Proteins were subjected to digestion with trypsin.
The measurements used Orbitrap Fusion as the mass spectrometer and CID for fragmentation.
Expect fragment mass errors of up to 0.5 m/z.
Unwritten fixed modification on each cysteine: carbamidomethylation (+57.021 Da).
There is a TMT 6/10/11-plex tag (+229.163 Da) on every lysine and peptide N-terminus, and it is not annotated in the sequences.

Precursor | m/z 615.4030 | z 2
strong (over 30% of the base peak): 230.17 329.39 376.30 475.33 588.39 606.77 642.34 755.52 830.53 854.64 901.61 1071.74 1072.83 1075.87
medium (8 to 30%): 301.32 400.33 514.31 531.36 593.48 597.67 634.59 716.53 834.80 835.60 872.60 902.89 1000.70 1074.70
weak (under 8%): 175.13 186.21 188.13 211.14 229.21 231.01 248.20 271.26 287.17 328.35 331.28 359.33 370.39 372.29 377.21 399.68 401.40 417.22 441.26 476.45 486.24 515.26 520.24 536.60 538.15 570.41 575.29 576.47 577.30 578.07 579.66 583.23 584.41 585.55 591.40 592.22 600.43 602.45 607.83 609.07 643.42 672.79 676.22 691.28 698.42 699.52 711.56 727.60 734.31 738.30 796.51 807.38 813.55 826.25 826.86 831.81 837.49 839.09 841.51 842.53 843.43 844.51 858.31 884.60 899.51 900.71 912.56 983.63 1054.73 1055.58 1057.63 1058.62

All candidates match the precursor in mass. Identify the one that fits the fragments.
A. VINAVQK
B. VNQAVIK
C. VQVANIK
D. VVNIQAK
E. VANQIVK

E = VANQIVK. Matches among the b and y ions: 4 for A, 6 for B, 4 for C, 6 for D and 12 for E.

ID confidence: very high, 99%
Interpreted peaks: a_1 (301.32); b_1 (329.39); a_2 (372.29); y_1 (376.30); y_1 iso1 (377.21); b_2 (400.33); b_2 iso1 (401.40); y_2 (475.33); y_2 iso1 (476.45); b_3 (514.31); b_3 iso1 (515.26); y_3 (588.39); precursor-H2O++ (606.77); b_4 (642.34); b_4 iso1 (643.42); y_4-NH3 (699.52); y_4 (716.53); a_5 (727.60); b_5 (755.52); y_5-NH3 (813.55); y_5 (830.53); b_6-NH3 (837.49); b_6 (854.64); y_6-NH3 (884.60); y_6 (901.61)